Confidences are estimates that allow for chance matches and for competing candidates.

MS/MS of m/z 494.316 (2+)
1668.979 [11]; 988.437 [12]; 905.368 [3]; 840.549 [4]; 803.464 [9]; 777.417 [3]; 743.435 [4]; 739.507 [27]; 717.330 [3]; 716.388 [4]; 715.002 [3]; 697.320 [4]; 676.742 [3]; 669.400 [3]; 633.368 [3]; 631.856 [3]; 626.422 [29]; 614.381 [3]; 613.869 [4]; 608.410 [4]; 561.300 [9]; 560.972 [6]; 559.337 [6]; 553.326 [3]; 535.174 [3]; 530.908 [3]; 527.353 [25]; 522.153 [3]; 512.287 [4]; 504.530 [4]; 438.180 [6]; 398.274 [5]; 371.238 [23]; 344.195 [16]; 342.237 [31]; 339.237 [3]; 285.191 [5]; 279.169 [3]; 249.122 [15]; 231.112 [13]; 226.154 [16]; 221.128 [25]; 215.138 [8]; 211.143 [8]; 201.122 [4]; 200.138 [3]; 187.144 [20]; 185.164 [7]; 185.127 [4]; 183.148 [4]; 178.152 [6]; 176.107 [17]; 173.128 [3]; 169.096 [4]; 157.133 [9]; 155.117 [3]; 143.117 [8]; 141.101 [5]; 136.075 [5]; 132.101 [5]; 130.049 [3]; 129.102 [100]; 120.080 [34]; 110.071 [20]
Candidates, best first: {"FTLVGKPLL": 0.99}
Modified residues: none
Monoisotopic mass: 986.6165 Da
Protein: Integrin alpha-X (ITGAX, P20702)
Protein positions: 736-744
Precursor neutral mass: 986.617 Da
Interpreted peaks: 132.101 -> y1; 342.237 -> y3; 527.353 -> y5; 626.422 -> y6; 739.507 -> y7; 840.549 -> y8; 249.122 -> b2; 743.435 -> b7; 231.112 -> b2-H2O; 344.195 -> b3-H2O; 221.128 -> a2; 285.191 -> int(VGK); 339.237 -> int(KPL); 398.274 -> int(LVGK); 120.080 -> immonium F

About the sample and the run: Experimental condition: organism: Homo sapiens infected with Mycobacterium bovis BCG; strain: THP-1; material: macrophage-like cells (PMA-differentiated); treatment: infection with BCG-GFP; extract: HLA class I-bound peptides (W6/32 immunoprecipitation); fraction: pooled even HPLC fractions. Which protease was used? None; the peptides were measured undigested. Data acquired on Orbitrap Fusion Lumos.